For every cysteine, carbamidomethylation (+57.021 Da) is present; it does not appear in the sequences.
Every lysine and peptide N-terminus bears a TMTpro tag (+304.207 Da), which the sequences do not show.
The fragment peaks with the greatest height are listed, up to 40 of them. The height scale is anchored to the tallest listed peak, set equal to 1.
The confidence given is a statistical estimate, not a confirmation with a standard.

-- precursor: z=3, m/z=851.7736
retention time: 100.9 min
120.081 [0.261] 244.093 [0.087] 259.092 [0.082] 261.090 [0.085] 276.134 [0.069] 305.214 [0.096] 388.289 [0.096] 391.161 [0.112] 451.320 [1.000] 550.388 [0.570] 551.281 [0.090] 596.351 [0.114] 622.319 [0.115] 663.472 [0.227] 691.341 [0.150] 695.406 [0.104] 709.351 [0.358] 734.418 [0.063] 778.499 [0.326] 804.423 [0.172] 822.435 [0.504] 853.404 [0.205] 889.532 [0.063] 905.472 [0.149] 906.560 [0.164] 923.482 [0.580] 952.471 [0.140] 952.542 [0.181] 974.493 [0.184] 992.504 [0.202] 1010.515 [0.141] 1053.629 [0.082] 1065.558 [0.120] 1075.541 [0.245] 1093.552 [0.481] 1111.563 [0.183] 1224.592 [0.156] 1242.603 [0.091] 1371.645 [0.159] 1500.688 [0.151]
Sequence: MDASLTSTMEEFQDLVK
How sure: very high, 99%
Not ruled out: none
Modifications: only the fixed ones
Elemental formula: C98[13C]14H183N21[15N]4O37S2
Explained intensity: 83%
Organism: Rattus norvegicus
Observed mass: 2552.299 Da
Explained peaks: 120.081 imm F; 244.093 int. QD; 259.092 int. EE; 261.090 int. ME; 276.134 int. FQ; 305.214 whole tag; 391.161 int. FQD; 451.320 y1+; 550.388 y2+; 551.281 b2+; 622.319 b3+; 663.472 y3+; 691.341 b4-H2O+; 709.351 b4+; 778.499 y4+; 804.423 b5-H2O+; 822.435 b5+; 889.532 y5-NH3+; 905.472 b6-H2O+; 906.560 y5+; 923.482 b6+; 992.504 b7-H2O+; 1010.515 b7+; 1053.629 y6+; 1093.552 b8-H2O+; 1111.563 b8+; 1224.592 b9-H2O+; 1242.603 b9+; 1371.645 b10+; 1500.688 b11+

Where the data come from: The sample analysed here came from Rattus norvegicus. Experimental condition: material: hippocampus; time: aged (70 weeks old at start); tmt mix: ethanol gavage and water gavage rats; fraction: 23. Peptides were produced with trypsin as the protease. Instrument of acquisition: Q Exactive HF.